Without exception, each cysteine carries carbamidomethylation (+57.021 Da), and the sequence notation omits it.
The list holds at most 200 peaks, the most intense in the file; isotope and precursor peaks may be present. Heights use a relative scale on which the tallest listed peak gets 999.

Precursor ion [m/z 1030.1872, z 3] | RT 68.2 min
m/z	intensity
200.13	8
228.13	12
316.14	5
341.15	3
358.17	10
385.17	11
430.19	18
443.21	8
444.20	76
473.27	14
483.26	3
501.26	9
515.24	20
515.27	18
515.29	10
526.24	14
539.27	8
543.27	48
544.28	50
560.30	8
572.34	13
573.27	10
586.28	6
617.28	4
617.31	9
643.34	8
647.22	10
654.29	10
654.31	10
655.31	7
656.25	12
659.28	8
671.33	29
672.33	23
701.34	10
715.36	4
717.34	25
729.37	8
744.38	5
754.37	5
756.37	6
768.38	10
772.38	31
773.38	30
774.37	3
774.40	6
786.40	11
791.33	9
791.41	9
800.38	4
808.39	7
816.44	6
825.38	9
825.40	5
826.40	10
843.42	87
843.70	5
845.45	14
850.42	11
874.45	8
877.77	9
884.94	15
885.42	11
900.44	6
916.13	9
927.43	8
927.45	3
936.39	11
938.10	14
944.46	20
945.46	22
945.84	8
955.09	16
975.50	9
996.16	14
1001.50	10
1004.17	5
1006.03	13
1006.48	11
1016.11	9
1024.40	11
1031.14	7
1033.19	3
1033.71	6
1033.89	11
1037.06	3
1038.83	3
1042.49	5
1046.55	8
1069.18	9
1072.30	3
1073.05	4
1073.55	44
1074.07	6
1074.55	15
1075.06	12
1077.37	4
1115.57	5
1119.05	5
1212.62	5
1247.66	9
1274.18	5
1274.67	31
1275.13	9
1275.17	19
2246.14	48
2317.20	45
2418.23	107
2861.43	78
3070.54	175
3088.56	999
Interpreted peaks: b(4) 444.20, b(5)-NH3 526.24, b(5) 543.27, a(6) 643.34, b(6)-NH3 654.31, b(6)-NH3 isotope 655.31, b(6) 671.33, b(6) isotope 672.33, a(7) 744.38, b(7)-H2O 754.37, b(7) 772.38, b(8)-H2O 825.40, b(8)-NH3 826.40, b(8) 843.42, b(9)-NH3 927.43, b(9) 944.46, b(9) isotope 945.46, y(19)++ 1073.05, y(20) 2246.14, y(21) 2317.20, y(22) 2418.23, y(26) 2861.43, precursor 3088.56
Peptide candidates: {"NITDVQTATPSTINVYDVMNHNTVIVTK": 0.90}
Precursor error: -4.8 ppm
Bond coverage: 7 of 27
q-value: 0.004
Neutral mass: 3087.540 Da
Order not fixed by the main ion series: N1-I2, T3-D4, P10-K28

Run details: The protease used was trypsin.